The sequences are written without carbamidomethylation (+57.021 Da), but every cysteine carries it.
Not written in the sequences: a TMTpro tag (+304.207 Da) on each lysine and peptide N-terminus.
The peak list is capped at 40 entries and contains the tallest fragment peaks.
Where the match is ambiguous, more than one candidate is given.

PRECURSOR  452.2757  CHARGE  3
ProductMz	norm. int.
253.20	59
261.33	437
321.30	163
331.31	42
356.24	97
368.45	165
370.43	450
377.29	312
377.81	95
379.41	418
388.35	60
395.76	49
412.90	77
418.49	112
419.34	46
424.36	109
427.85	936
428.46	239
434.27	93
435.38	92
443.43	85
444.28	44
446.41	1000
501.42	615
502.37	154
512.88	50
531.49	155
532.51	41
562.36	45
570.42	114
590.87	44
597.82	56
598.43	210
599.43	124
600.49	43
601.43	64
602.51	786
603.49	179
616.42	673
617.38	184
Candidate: ILAHN(deam)GLVGR
Probability: 0.99
Lower-ranked matches: -
Elemental formula: C54[13C]7H104N16[15N]2O16
Mass error: -0.0 ppm
Intensity explained: 67%
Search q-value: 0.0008
Organism: Homo sapiens
Measured neutral mass: 1353.805 Da
Residues the ladder does not order: G6-L7
Assigned peaks: {"331.31": "y3", "370.43": "b4++", "377.29": "y7++", "412.90": "y8++", "418.49": "b1", "427.85": "b5++", "446.41": "precursor-H2O+++", "501.42": "y5", "502.37": "y5 isotope", "512.88": "b7++", "531.49": "b2", "532.51": "b2 isotope", "562.36": "b8++", "590.87": "b9++", "602.51": "b3", "603.49": "b3 isotope", "616.42": "y6", "617.38": "y6 isotope"}

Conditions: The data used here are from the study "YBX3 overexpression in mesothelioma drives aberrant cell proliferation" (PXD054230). Taxonomy: Homo sapiens. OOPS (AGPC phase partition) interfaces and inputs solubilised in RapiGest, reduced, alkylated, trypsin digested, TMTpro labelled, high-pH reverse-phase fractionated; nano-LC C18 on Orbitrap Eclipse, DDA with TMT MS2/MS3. Recorded for this sample: material: cultured cells; extract: OOPS interface (RNA-bound proteins); mixed conditions: mesothelioma patient-derived cell lines 7T, 8T, 13T and healthy primary control cells. Digest: trypsin. The fragments were produced by CID. Fragment masses are of low resolution, good to about 0.5 m/z.